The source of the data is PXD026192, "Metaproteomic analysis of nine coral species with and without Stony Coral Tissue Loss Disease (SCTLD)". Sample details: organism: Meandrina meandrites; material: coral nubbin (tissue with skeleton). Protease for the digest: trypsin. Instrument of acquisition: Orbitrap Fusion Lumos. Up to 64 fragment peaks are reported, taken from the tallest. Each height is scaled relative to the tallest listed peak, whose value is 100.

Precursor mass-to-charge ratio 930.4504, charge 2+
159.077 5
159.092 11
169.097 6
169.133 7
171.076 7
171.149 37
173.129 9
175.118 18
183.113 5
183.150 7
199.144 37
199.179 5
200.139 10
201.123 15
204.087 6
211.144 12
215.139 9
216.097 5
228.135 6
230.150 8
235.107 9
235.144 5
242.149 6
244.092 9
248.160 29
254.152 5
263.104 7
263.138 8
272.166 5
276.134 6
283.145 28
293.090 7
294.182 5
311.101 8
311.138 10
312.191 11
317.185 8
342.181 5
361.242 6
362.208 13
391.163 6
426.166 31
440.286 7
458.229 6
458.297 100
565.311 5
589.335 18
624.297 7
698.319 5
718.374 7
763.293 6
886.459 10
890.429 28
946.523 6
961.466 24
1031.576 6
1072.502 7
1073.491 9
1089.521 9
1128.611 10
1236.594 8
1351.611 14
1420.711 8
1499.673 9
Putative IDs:
* VVYFDFQAGDEMPLTK - confident, 99%
Formula: C86H126N18O26S
Calculated monoisotopic mass: 1858.8811 Da
Mass error: +2.7 ppm
Intensity explained: 69%
Backbone bonds with an ion: 12 of 15
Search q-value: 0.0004
Residues the ladder does not order: G9-D10, T15-K16
Annotated peaks: 248.160 is y2 | 361.242 is y3 | 458.297 is y4 | 589.335 is y5 | 718.374 is y6 | 890.429 is y8 | 961.466 is y9 | 1089.521 is y10 | 1236.594 is y11 | 1351.611 is y12 | 199.144 is b2 | 362.208 is b3 | 624.297 is b5 | 230.150 is y2-H2O | 440.286 is y4-H2O | 1072.502 is y10-NH3 | 171.149 is a2 | 183.150 is int PL-CO | 211.144 is int PL | 215.139 is int LT | 235.107 is int FD-CO | 235.144 is int VY-CO | 244.092 is int AGD | 263.104 is int FD | 263.138 is int VY | 276.134 is int FQ | 283.145 is int YF-CO | 294.182 is int PLT-H2O | 311.138 is int YF | 312.191 is int PLT | 391.163 is int DFQ | 426.166 is int YFD